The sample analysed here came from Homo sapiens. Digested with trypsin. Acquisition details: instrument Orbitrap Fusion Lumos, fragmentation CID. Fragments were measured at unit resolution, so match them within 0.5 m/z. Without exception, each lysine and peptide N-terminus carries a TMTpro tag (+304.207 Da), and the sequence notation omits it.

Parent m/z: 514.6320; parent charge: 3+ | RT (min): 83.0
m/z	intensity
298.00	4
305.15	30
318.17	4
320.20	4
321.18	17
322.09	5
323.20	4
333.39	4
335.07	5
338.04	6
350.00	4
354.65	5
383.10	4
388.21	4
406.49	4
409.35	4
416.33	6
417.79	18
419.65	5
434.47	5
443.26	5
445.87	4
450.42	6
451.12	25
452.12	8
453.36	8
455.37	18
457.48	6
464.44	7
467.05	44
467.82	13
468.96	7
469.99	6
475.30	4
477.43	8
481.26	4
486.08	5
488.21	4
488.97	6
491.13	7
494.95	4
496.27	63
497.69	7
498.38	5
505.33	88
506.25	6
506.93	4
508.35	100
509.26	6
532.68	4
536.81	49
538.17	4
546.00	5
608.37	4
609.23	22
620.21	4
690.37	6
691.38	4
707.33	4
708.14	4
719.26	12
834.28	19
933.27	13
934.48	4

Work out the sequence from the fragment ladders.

The precursor is at m/z 514.6320, its charge is 3+, and its neutral mass is 1540.874 Da.

In the y series, reading runs from the C-terminus and begins at water plus a proton (19.018):
y1 451.12: +432.10 = K(+304.21)
y2 508.35: +57.23 = G
y3 609.23: +100.88 = T
Intact peptide (MH+) less the final y ion: 932.65 = residues left unassigned

Stepping through the b ions from the N-terminus, beginning from a proton (1.007):
b2 620.21: +619.20 = a gap that could be E + W, after taking off the terminal +304.21
b3 719.26: +99.05 = V
b4 834.28: +115.02 = D
b5 933.27: +98.99 = V
How far from the last b ion to MH+ minus water? 590.60 = residues left unassigned

These singly charged ions give only part of the sequence: <gap 619.20>VDVTGK.

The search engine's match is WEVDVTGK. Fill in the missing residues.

619.20: [+304.2071]-WE, 619.329 by calculation
Peptide mass: 1540.875 Da (calculated).

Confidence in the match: very high
Peak assignments: 305.15 y3++; 354.65 y4++; 417.79 b4++; 451.12 y1; 452.12 y1 isotope; 467.05 b5++; 508.35 y2; 509.26 y2 isotope; 609.23 y3; 620.21 b2; 719.26 b3; 834.28 b4; 933.27 b5